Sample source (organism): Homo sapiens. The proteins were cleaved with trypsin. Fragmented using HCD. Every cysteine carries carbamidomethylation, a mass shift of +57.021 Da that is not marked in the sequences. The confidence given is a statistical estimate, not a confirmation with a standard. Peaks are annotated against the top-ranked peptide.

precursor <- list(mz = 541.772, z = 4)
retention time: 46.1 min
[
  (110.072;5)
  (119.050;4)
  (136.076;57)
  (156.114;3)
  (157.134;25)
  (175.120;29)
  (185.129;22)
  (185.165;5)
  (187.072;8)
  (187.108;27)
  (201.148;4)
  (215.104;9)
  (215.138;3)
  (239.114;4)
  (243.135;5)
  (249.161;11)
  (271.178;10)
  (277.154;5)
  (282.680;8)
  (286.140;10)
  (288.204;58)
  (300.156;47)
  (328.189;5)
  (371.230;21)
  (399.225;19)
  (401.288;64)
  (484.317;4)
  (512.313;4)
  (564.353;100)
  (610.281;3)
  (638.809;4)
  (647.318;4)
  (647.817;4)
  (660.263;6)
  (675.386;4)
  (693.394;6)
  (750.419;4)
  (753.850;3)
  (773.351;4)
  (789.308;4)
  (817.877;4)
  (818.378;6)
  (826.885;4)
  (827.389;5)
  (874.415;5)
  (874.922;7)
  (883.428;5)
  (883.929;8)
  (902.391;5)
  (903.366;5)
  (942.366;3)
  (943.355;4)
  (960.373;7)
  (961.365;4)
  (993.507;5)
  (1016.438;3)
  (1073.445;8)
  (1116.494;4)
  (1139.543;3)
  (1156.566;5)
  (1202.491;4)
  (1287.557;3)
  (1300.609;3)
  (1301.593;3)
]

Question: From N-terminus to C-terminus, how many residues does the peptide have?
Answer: Length: 18 residues.

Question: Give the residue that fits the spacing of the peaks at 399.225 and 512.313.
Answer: The interval measures 113.088 and matches leucine or isoleucine (L/I), residue mass 113.084.

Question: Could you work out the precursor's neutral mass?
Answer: Taking the proton mass 1.00728 off the m/z and then multiplying by 4 gives 2163.059 Da.

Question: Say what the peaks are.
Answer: y1 175.120, y2 288.204, y3 401.288, y3 2+ 201.148, y4 564.353, y4 2+ 282.680, y5 693.394, y6 750.419, y8 993.507, y9 1156.566, y10 2+ 647.318, y13 2+ 826.885, y14 2+ 883.428, b2 185.129, b3 300.156, b4 399.225, b5 512.313, b11 1300.609, y2-NH3 271.178, y5-H2O 675.386, y9-NH3 1139.543, y10-NH3 2+ 638.809, y12-NH3 2+ 753.850, y13-H2O 2+ 817.877, y13-NH3 2+ 818.378, y14-H2O 2+ 874.415, a2 157.134, a4 371.230, a5 484.317, int. AD 187.072, int. DV-CO 187.108, int. DV 215.104, int. LE-CO 215.138, int. TH 239.114, int. LE 243.135, int. YI-CO 249.161, int. YI 277.154, int. ADV 286.140, int. DVL 328.189, immonium H 110.072, immonium Y 136.076, y10 2+ isotope 647.817, y13 2+ isotope 827.389, y14-H2O 2+ isotope 874.922, y14 2+ isotope 883.929

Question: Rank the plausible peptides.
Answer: {"LADVLEETHYENGEYIIR": "confident, 99%"}

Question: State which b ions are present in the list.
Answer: b2, b3, b4, b5 and b11.

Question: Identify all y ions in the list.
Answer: y1, y2, y3, y4, y5, y6, y8, y9, y10, y13 and y14.

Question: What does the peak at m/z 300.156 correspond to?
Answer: m/z 300.156, ion b3, the first 3 residues (LAD), charge 1+.

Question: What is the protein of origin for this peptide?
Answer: cGMP-dependent protein kinase 1 (PRKG1, Q13976), residues 233 to 250.